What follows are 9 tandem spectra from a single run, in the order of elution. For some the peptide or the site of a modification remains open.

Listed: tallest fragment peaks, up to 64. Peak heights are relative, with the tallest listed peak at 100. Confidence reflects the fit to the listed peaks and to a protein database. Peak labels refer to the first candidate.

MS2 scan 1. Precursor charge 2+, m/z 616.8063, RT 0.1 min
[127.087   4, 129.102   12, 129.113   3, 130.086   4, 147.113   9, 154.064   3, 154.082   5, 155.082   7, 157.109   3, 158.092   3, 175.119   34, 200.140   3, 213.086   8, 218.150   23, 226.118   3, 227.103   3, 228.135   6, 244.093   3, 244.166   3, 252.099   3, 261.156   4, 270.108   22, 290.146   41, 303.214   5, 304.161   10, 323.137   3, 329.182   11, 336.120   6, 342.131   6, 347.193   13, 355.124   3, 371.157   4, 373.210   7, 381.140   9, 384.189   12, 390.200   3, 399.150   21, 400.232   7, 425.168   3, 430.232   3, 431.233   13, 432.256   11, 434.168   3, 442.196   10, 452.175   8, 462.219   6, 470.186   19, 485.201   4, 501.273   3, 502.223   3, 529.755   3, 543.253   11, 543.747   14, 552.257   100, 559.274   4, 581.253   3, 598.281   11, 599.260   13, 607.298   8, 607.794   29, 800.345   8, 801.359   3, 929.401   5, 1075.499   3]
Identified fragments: 129.10 = y1-18 | 129.11 = a1 | 130.09 = y1-17 | 147.11 = y1 | 303.21 = y2 | 432.26 = y3 | 543.25 = b8^2 | 607.30 = precursor-18^2 | 607.79 = precursor-17^2 | 800.35 = b6 | 929.40 = b7 | 1075.50 = y8
ID: RQQEEEERK via the M+1 peak
Match probability: 50%

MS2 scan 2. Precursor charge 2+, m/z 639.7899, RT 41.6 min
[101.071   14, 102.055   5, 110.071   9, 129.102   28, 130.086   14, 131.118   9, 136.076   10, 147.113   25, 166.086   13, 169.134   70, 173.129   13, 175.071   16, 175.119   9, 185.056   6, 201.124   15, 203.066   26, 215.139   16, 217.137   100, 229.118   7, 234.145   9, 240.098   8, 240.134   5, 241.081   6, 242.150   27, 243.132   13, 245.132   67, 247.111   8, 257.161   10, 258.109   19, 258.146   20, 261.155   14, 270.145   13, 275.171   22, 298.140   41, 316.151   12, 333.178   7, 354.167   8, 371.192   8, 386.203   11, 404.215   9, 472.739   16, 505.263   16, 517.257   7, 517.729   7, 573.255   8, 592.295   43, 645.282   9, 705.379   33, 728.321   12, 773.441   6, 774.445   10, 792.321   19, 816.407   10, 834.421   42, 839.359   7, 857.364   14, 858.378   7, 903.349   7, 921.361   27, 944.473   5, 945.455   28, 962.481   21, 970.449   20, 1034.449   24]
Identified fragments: 102.06 = immonium E | 129.10 = y1-18 | 130.09 = y1-17 | 147.11 = y1 | 217.14 = a2 | 245.13 = b2 | 261.16 = y2 | 517.73 = y9^2 | 645.28 = y6 | 728.32 = y7-64 | 792.32 = y7 | 857.36 = y8-64 | 903.35 = y8-18 | 921.36 = y8 | 970.45 = y9-64 | 1034.45 = y9
ID: LMIEM[Oxidation]D[Dehydrated]GTENK
Match probability: 55%
Other candidates: LMIEM[Oxidation]DGT[Dehydrated]ENK, probability 15%; LMIEM[Oxidation]DGTE[Dehydrated]NK, probability 15%

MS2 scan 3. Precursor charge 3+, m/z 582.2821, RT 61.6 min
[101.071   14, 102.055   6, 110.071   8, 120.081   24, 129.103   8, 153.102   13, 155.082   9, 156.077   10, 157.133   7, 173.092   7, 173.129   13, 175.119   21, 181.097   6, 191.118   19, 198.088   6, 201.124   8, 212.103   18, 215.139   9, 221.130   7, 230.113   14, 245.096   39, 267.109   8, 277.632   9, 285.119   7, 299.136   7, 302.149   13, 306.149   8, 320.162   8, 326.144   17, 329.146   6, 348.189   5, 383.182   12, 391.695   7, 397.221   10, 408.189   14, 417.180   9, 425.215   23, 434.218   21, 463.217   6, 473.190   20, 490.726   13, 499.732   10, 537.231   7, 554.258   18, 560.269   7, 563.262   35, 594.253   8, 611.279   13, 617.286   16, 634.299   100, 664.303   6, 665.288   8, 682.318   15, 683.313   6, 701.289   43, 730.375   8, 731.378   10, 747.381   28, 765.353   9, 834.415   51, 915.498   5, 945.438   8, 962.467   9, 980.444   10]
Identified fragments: 101.07 = immonium Q | 102.06 = immonium E | 155.08 = b2 | 173.09 = int(AT) | 173.13 = int(SL-28) | 175.12 = y1 | 201.12 = int(SL) | 212.10 = b3 | 230.11 = int(TQ) | 326.14 = b4 | 329.15 = int(AEQ) | 397.22 = a5 | 408.19 = b5-17 | 425.22 = b5 | 434.22 = y3 | 537.23 = b6-17 | 554.26 = b6 | 563.26 = y4 | 594.25 = b7-17 | 611.28 = b7 | 634.30 = y5 | 664.30 = b8-18 | 665.29 = b8-17 | 682.32 = b8 | 747.38 = y6 | 765.35 = b9-18 | 834.42 = y7 | 945.44 = y8-17 | 962.47 = y8 | 980.44 = b11-18
ID: PGGNVEGATQSLAEQMR
Match probability: 99%

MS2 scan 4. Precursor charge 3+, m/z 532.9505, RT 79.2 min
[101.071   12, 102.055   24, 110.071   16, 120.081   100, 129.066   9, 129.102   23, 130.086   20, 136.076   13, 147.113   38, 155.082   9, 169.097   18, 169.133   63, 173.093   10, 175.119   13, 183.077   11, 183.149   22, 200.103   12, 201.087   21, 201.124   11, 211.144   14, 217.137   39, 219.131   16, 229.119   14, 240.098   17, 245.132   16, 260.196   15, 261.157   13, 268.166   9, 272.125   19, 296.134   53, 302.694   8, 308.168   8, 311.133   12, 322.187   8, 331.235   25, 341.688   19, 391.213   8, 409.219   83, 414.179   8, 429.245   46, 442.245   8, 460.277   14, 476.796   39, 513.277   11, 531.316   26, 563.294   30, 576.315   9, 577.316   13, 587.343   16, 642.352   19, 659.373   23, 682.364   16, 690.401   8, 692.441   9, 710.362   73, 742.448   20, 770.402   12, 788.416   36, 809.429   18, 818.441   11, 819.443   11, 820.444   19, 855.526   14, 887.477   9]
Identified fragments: 101.07 = immonium Q | 102.06 = immonium E | 110.07 = immonium H | 120.08 = immonium F | 129.10 = y1-18 | 130.09 = y1-17 | 147.11 = y1 | 155.08 = int(PG) | 173.09 = int(AE-28) | 183.08 = int(AE-18) | 183.15 = int(LP-28) | 200.10 = int(QA) | 201.09 = int(AE) | 201.12 = int(VE-28) | 211.14 = int(LP) | 229.12 = int(VE) | 260.20 = y2 | 268.17 = int(LPG) | 272.13 = int(AEA) | 296.13 = b2 | 331.24 = y3 | 391.21 = b3-18 | 409.22 = b3 | 460.28 = y4 | 531.32 = y5 | 563.29 = b5 | 642.35 = y6-17 | 659.37 = y6 | 682.36 = a6 | 710.36 = b6 | 770.40 = y7-18 | 788.42 = y7 | 809.43 = b7 | 887.48 = y8
ID: TH[Carbamidomethyl]LPGFVEQAEALK
Match probability: 40%
Other candidates: [Carbamidomethyl]-THLPGFVEQAEALK, probability 30%

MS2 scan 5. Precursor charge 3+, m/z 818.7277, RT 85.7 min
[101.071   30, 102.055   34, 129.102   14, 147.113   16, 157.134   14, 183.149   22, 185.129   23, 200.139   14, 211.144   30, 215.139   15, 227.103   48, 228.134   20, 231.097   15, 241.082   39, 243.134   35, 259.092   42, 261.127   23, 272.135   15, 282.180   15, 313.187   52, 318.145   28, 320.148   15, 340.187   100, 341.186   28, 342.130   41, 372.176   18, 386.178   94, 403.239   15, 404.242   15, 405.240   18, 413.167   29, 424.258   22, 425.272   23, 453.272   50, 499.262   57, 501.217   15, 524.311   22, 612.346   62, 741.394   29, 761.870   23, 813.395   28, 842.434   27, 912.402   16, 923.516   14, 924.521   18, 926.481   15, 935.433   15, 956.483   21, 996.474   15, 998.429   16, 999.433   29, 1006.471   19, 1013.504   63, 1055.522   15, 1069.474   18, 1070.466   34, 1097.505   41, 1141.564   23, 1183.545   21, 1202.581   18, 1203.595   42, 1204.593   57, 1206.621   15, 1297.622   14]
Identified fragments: 101.07 = immonium Q | 102.06 = immonium E | 157.13 = a2 | 185.13 = b2 | 272.14 = y2 | 313.19 = b3 | 372.18 = int(LEE) | 386.18 = y3 | 499.26 = y4 | 501.22 = int(LEEE) | 612.35 = y5 | 741.39 = y6 | 813.40 = b7 | 842.43 = y7 | 926.48 = b8 | 956.48 = y8 | 996.47 = y9-17 | 1013.50 = y9 | 1055.52 = b9 | 1141.56 = y10
ID: IAQLEEELEEEQGNTELIND[Dehydrated]R
Match probability: 90%

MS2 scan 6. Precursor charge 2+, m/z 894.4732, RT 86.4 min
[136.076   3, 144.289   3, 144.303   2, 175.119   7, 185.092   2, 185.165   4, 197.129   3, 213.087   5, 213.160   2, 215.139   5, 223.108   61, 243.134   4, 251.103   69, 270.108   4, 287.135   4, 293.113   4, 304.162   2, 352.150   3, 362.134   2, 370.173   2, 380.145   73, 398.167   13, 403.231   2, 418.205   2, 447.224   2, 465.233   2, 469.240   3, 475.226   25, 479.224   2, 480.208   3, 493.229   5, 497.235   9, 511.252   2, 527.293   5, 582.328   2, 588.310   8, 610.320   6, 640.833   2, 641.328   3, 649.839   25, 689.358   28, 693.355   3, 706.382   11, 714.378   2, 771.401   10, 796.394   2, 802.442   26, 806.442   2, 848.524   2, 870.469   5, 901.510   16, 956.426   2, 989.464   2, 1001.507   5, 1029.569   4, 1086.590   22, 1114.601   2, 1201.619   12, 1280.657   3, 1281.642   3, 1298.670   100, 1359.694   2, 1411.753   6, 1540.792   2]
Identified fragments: 175.12 = y1 | 185.17 = a2 | 213.16 = b2 | 403.23 = y3 | 714.38 = y6 | 771.40 = y7 | 870.47 = y8 | 1001.51 = y9 | 1114.60 = y10 | 1201.62 = y11 | 1359.69 = y13
ID: IVDTGTSLMVGPVDEVR
Match probability: 90%

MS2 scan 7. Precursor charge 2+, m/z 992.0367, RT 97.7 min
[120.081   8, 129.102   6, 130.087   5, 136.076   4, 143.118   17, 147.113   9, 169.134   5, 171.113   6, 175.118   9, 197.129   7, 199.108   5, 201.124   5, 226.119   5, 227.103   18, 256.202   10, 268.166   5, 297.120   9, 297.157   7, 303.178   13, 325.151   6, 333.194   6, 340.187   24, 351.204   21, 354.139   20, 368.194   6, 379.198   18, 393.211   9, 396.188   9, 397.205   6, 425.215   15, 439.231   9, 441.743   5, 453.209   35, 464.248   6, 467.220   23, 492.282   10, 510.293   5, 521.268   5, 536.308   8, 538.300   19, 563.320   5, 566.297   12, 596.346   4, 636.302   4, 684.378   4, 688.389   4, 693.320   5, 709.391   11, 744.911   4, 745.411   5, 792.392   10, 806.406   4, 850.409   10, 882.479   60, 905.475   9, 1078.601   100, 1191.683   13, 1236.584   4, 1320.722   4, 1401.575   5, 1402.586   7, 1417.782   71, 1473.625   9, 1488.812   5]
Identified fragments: 143.12 = a2 | 169.13 = int(PV-28) | 171.11 = b2 | 175.12 = y1 | 197.13 = int(PV) | 199.11 = int(PT) | 226.12 = int(GPA) | 227.10 = int(PE) | 268.17 = int(PAV) | 297.12 = int(N[Ammonia-loss]GAA) | 297.16 = int(GAAP) | 303.18 = y3 | 325.15 = int(VN[Ammonia-loss]GA) | 340.19 = int(PEL) | 536.31 = int(PELPV) | 538.30 = a7 | 566.30 = b7 | 596.35 = y13^2 | 684.38 = y8 | 709.39 = y15^2 | 744.91 = y16^2 | 745.41 = y16^2 isotope | 792.39 = b9 | 882.48 = y10 | 905.48 = b10 | 1078.60 = y12 | 1191.68 = y13 | 1320.72 = y14 | 1417.78 = y15 | 1488.81 = y16
ID: GIVN[Ammonia-loss]GAAPELPVPTGGPAVGAR
Match probability: 35%

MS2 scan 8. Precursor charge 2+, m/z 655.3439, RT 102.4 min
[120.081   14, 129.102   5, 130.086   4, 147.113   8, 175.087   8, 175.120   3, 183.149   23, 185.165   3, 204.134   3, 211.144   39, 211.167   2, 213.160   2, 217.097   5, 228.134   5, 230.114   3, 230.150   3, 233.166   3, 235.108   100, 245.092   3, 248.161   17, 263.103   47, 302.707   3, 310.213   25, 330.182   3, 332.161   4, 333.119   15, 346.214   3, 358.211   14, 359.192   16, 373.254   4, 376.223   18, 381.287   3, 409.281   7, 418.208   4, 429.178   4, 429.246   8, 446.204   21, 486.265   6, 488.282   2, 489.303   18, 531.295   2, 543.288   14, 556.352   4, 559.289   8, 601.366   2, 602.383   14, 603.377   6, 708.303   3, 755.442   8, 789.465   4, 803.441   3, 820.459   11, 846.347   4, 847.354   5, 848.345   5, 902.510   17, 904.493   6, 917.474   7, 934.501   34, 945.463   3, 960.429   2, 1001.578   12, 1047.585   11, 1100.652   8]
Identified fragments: 120.08 = immonium F | 129.10 = y1-18 | 130.09 = y1-17 | 147.11 = y1 | 228.13 = int(IN) | 230.11 = int(QT) | 230.15 = y2-18 | 235.11 = a2 | 245.09 = b2-18 | 248.16 = y2 | 263.10 = b2 | 332.16 = int(W[Dioxidation]L) | 333.12 = int(NW[Dioxidation]) | 358.21 = y3-18 | 359.19 = y3-17 | 376.22 = y3 | 446.20 = int(INW[Dioxidation]) | 489.30 = y4 | 559.29 = int(INW[Dioxidation]L) | 602.38 = y5 | 708.30 = b5 | 820.46 = y6 | 917.47 = y7-17 | 934.50 = y7 | 1047.59 = y8
ID: DFINW[Dioxidation]LIQTK
Match probability: 90%

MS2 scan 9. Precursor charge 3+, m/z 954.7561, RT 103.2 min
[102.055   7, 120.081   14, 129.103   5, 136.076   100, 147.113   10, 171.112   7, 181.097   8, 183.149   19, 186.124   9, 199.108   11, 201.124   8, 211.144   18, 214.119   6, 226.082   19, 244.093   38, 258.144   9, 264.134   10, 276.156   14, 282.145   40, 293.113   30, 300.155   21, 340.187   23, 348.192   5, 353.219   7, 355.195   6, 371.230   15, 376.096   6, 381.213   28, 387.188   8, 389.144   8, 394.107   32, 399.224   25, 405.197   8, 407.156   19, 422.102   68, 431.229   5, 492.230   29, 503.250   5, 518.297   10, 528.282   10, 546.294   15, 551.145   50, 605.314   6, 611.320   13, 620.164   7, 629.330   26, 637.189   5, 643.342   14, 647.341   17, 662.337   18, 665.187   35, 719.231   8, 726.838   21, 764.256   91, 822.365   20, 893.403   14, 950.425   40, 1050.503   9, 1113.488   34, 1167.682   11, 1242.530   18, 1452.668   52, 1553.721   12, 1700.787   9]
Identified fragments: 102.06 = immonium E | 120.08 = immonium F | 129.10 = y1-18 | 136.08 = immonium Y | 147.11 = y1 | 171.11 = int(GL) | 181.10 = int(PT-18) | 183.15 = int(PL-28) | 186.12 = int(NV-28) | 199.11 = int(PT) | 201.12 = int(TV) | 211.14 = int(PL) | 214.12 = int(NV) | 226.08 = int(EN-18) | 244.09 = int(EN) | 258.14 = y2-18 | 276.16 = y2 | 282.15 = int(PTT-18) | 293.11 = int(YE) | 300.16 = int(PTT) | 340.19 = int(PLE) | 348.19 = int(TVF) | 387.19 = y3-18 | 389.14 = int(YEN-18) | 394.11 = a3 | 399.22 = int(VPTT) | 405.20 = y3 | 407.16 = int(YEN) | 422.10 = b3 | 492.23 = y4 | 503.25 = int(PLEY) | 546.29 = int(PTTVF) | 551.15 = b4 | 605.31 = y5 | 637.19 = a5 | 647.34 = int(PTTVFT) | 662.34 = y6 | 665.19 = b5 | 726.84 = y13^2 | 764.26 = b6 | 822.37 = y7 | 893.40 = y8 | 950.43 = y9 | 1113.49 = y10 | 1242.53 = y11 | 1452.67 = y13 | 1553.72 = y14 | 1700.79 = y15
ID: C[Pyro-carbamidomethyl]DYENVPTTVFTPLEYGAC[Carbamidomethyl]GLSEEK
Match probability: 70%

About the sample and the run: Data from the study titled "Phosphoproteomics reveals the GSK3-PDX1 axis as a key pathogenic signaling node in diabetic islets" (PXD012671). Species in the dataset: Homo sapiens and Mus musculus. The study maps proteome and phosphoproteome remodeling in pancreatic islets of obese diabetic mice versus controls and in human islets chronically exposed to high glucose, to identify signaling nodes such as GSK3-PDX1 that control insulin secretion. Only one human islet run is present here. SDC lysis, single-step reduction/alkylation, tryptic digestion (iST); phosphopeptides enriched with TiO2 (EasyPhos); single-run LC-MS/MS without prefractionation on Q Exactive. The sample: material: pancreatic islets. The protease here was trypsin. Run on Q Exactive, fragmented with HCD.